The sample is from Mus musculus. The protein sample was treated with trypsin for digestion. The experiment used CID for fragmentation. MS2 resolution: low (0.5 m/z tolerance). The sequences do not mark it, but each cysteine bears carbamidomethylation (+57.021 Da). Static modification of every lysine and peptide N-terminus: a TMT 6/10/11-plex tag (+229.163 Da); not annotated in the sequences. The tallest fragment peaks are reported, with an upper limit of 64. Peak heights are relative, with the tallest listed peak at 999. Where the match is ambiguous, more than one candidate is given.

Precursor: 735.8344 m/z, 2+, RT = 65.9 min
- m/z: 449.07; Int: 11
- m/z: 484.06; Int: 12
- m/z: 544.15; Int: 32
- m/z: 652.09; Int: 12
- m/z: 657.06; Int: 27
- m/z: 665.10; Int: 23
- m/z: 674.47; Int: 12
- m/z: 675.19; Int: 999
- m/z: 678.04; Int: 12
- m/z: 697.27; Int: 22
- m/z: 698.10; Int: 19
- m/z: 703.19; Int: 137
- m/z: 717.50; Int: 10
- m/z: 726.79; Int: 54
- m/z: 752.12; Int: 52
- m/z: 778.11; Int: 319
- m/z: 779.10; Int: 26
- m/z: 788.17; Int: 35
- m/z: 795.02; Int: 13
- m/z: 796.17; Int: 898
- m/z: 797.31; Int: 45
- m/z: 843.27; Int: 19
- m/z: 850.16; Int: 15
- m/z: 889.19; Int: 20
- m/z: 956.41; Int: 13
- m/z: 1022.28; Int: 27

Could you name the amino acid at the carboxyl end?
The residue is leucine or isoleucine (L/I).

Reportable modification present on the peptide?
Yes, it has phosphorylation on S2.

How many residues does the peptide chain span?
Peptide length = 11 residues.

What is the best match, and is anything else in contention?
NS(+79.97)ATIPESDDL - firm, 98%

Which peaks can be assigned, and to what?
484.06 is b3-H3PO4, 657.06 is y6-H2O, 665.10 is b4-H2O, 675.19 is y6, 726.79 is parent-H2O++, 778.11 is b5-H2O, 788.17 is y7, 796.17 is b5, 797.31 is b5 iso1, 1022.28 is b7